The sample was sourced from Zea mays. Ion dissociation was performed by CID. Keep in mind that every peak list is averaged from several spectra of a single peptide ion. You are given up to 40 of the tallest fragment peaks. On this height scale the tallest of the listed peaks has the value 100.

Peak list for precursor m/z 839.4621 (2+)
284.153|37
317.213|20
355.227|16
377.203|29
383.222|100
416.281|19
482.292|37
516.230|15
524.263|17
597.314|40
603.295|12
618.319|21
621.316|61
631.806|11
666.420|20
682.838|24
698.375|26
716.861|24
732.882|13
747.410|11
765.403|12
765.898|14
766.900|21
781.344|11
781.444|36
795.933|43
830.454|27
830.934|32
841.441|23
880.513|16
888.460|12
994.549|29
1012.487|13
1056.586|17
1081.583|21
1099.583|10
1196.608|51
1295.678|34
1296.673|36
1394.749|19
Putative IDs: {"SPVVVDSNVDLHVAVK": "99%"}
Formula: C74H124N20O24 | Residues the ladder does not order: L11-H12, V15-K16
Peak labels:
284.153 → b3
317.213 → y3
355.227 → a4
383.222 → b4
416.281 → y4
482.292 → b5
597.314 → b6
631.806 → b12++
666.420 → y6
716.861 → b14++
747.410 → y14++
781.444 → y7
795.933 → y15++
830.454 → prec-H2O++
830.934 → prec-NH3++
880.513 → y8
994.549 → y9
1012.487 → b10
1081.583 → y10
1196.608 → y11
1295.678 → y12
1296.673 → y12 isotope
1394.749 → y13